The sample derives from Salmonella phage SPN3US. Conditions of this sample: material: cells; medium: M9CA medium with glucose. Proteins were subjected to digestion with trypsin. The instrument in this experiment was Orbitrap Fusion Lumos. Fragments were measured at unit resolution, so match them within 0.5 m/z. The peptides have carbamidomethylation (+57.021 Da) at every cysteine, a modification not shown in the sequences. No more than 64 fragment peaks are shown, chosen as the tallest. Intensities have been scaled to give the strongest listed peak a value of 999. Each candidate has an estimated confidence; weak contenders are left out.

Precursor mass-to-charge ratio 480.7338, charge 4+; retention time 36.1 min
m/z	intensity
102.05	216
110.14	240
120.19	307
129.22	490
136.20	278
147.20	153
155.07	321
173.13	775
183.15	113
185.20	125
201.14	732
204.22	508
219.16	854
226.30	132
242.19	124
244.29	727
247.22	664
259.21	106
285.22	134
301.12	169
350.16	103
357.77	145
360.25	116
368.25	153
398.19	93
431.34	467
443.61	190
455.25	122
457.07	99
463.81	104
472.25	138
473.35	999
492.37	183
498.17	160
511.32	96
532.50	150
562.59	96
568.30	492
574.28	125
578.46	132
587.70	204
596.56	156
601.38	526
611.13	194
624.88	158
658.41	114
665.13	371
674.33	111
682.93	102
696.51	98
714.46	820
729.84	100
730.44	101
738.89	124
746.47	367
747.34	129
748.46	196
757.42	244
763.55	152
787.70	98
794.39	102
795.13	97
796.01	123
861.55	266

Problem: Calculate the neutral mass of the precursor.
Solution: Result 1918.906 Da; calc: (m/z − 1.00728) × 4.

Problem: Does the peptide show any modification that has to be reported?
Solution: No, there is none to report.

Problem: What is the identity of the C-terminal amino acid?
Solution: K (lysine).

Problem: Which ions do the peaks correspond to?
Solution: y1 +K at 147.20 | y2 +P at 244.29 | y6 at 763.55 | y7^2+ +Y at 463.81 | y8^2+ +H at 532.50 | y9^2+ +Q at 596.56 | y10^2+ +H at 665.13 | y11^2+ +Y at 746.47 | y12^2+ +V at 796.01 | b2 +AE at 201.14 | y1-18 at 129.22 | b2-18 at 183.15 | a2 at 173.13 | y11^3+ or b8^2+ at 498.17 | b5-18 or y13^3+ at 574.28 | immonium H at 110.14 | immonium Y at 136.20

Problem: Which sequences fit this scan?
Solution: AEEVYHQHYHRPEPK
Posterior probability: 0.99
Lower-ranked matches: none close

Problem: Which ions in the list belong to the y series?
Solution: y1, y2, y6, y7, y8, y9, y10, y11 and y12.

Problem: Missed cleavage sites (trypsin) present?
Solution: Missed cleavages: none.